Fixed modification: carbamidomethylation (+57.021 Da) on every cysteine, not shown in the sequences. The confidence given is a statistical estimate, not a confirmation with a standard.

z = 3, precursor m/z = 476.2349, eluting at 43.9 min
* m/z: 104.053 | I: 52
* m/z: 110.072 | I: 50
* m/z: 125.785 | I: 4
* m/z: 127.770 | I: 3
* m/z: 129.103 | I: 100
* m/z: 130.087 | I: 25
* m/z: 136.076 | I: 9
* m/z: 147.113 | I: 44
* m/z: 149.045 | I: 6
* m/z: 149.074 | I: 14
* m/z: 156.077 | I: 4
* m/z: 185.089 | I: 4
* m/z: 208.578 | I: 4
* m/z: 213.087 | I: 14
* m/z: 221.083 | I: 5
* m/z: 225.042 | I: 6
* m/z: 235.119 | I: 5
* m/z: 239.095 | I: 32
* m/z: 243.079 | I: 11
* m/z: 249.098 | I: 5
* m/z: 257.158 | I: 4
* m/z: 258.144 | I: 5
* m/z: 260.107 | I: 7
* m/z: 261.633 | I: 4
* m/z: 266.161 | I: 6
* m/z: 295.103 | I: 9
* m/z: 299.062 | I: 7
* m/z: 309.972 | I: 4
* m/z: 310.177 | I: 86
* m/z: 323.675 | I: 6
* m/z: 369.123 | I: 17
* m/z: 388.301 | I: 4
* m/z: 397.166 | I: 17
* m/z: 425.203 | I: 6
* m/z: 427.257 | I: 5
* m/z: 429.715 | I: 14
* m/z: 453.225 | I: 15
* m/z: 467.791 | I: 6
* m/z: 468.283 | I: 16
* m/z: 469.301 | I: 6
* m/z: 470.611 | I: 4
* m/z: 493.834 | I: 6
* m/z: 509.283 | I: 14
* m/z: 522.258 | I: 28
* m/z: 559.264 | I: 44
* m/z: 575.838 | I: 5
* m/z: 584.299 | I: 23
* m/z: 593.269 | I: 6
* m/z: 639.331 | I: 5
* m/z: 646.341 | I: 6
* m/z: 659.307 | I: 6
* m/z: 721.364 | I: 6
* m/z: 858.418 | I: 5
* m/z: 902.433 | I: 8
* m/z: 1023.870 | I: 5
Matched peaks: y1 +K = 147.113; y2 +Y = 310.177; y3 +D = 425.203; y4 +P = 522.258; y4++ = 261.633; y7 +KDH = 902.433; y9++ +HK = 584.299; b2 +MQ = 260.107; b3 +H = 397.166; b7++ = 453.225; b9++ +PD = 559.264; y1-H2O = 129.103; y1-NH3 = 130.087; y10-H2O++ = 639.331; b2-NH3 = 243.079; internal PD = 213.087; internal HP = 235.119; internal HK = 266.161; internal HKKD = 509.283; Imm-M = 104.053; Imm-H = 110.072; Imm-Y = 136.076
Call: MQHKKDHPDYK [99%]
Cleavages seen: 7 of 10; Protein: Transcription factor SOX-10 (SOX10, P56693); Residues: 162-172; Residues whose order the peaks leave open: M1-Q2, K5-H7

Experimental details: Sampled organism(s): Homo sapiens. Conditions of this sample: material: glioblastoma cell line cells. Fragmentation used: HCD.